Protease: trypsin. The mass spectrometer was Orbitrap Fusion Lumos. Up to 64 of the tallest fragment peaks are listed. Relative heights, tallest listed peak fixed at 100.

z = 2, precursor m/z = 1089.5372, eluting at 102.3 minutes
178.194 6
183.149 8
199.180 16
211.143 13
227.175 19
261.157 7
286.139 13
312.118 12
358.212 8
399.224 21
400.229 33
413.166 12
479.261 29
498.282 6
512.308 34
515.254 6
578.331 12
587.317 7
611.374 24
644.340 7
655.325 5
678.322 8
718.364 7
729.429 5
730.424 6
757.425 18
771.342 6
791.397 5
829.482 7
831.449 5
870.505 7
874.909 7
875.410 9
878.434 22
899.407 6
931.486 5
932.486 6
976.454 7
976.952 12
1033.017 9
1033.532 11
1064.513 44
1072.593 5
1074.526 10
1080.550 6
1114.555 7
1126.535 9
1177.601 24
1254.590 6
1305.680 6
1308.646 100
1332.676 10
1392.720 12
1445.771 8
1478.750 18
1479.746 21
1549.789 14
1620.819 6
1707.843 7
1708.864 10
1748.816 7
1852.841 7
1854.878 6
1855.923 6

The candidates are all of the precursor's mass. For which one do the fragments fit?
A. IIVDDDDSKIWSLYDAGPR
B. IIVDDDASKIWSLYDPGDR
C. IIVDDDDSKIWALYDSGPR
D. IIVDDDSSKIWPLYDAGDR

A, that is, IIVDDDDSKIWSLYDAGPR. Matched b and y ion counts: 13 for A, 4 for B, 10 for C and 4 for D.

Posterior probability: 99%
Fragment annotation:
- 199.18: a2
- 227.18: b2
- 400.23: y4
- 515.25: y5
- 644.34: y11-H2O++
- 678.32: y6
- 791.40: y7
- 878.43: y8
- 976.45: y17++
- 976.95: y17++ iso1
- 1064.51: y9
- 1080.55: parent-H2O++
- 1114.56: b10
- 1177.60: y10
- 1305.68: y11
- 1392.72: y12
- 1852.84: y16
Looks chimeric with: IPIFSAAGLPHNEIAAQIC[+57.0215]R, charge 2, m/z 1089.58; its peaks: b2 211.14, y6 718.36, b8 757.43, y7 831.45, b9 870.51, y11 1308.65, y13 1478.75, y14 1549.79, y15 1620.82